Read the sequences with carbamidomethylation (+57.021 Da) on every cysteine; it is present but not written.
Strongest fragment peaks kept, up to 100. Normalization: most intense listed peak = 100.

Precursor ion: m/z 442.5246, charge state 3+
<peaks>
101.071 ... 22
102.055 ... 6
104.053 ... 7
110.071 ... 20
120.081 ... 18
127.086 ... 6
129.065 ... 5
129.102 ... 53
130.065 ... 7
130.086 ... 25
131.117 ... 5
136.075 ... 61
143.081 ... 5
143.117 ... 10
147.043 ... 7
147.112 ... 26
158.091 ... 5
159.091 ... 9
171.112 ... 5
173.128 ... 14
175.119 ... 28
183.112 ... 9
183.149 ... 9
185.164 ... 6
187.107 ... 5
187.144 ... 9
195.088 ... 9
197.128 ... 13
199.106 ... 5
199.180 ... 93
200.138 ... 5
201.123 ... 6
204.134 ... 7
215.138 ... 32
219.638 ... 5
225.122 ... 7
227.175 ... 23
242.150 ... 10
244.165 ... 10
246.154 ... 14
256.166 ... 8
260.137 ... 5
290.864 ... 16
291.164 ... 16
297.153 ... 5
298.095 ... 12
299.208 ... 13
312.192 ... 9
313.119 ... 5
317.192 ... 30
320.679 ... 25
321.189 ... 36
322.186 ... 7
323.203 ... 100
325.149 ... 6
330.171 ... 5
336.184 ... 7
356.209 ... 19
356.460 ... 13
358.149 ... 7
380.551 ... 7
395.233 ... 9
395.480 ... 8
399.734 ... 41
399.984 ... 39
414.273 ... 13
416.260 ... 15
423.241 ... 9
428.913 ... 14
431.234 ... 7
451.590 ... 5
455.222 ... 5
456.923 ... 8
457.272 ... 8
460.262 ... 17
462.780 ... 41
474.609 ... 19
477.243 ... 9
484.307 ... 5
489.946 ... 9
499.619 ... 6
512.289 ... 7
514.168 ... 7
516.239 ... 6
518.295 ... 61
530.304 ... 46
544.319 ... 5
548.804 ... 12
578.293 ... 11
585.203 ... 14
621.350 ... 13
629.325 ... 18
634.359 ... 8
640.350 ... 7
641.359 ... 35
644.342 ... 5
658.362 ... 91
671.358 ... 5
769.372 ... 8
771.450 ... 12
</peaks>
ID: CHTDAYTWSGK
Match confidence: 0.90
Modified residues: only the fixed ones; Formula: C57H80N16O19S; Calculated mass: 1324.5506 Da; Cleavages seen: 8 of 10; Precursor neutral mass: 1324.552 Da; Order not fixed by the main ion series: C1-H2, T3-D4
Labelled peaks:
y1 +K 147.112
y2 +G 204.134
y3 +S 291.164
y4 +W 477.243
y5 +T 578.293
b2 +CH 298.095
b4 +TD 514.168
b5 +A 585.203
y1-H2O 129.102
y1-NH3 130.086
y2-NH3 187.107
immonium H 110.071
immonium Y 136.075
immonium W 159.091

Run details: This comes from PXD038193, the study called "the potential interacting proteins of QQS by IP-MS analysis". Sampled organism(s): Arabidopsis thaliana. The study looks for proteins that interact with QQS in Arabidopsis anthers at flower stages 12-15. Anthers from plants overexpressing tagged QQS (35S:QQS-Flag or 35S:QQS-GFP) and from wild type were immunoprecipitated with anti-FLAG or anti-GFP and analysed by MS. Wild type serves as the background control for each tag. Experimental condition: material: anthers; time: flower stage 12-15; genotype: wild type; extract: anti-FLAG immunoprecipitation. The peptides result from digestion with trypsin. Instrument = LTQ; fragmentation = HCD.